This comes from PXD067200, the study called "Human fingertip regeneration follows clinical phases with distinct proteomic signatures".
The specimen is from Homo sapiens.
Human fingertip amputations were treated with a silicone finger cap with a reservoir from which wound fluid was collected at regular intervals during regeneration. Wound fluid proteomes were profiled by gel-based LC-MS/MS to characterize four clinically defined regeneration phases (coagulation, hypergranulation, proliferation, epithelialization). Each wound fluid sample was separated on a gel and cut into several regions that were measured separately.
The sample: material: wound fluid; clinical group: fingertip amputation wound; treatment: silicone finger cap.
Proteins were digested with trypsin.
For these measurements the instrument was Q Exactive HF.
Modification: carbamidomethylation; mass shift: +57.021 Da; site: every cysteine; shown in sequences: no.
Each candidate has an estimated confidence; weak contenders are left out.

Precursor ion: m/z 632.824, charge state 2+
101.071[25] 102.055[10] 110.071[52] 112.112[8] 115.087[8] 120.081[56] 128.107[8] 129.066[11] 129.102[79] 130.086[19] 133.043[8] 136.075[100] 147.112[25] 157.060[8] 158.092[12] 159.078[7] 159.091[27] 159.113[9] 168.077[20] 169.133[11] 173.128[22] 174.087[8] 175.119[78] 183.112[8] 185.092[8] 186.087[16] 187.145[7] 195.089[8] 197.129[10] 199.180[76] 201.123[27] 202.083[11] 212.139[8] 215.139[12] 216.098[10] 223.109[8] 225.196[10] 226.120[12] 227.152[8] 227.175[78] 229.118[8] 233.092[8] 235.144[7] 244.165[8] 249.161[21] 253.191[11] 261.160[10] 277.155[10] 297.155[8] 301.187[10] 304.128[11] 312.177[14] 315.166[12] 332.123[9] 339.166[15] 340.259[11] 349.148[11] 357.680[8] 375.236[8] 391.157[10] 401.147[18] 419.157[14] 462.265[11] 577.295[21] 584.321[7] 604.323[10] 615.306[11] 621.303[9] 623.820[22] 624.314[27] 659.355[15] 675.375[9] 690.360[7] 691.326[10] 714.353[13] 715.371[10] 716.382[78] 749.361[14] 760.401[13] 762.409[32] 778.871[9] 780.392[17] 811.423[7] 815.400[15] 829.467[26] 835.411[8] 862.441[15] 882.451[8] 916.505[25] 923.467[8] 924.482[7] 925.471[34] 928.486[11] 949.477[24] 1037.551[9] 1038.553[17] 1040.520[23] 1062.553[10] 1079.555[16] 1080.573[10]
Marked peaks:
175.119 → y1+ +R
312.177 → y2+ +H
659.355 → y5+ +SLF
716.382 → y6+ +G
829.467 → y7+ +L
916.505 → y8+ +S
1079.555 → y9+ +Y
186.087 → b2+ +QG
349.148 → b3+ +Y
168.077 → b2-H2O+
332.123 → b3-NH3+
419.157 → b4-NH3+
101.071 → a1+
158.092 → a2+
623.820 → precursor-H2O++
624.314 → precursor-NH3++
110.071 → immonium H
120.081 → immonium F
136.075 → immonium Y
Candidate peptides:
* QGYSLGSLFHR - 0.99
PTMs: none; Calculated monoisotopic mass: 1263.6360 Da; Explained intensity: 35%; Bonds covered: 7 of 10; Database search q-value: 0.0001; From protein: Three prime repair exonuclease 2 (TREX2, Q9BQ50); Location: 168-178; Organism: Homo sapiens; Residues the ladder does not order: Q1-G2, S7-F9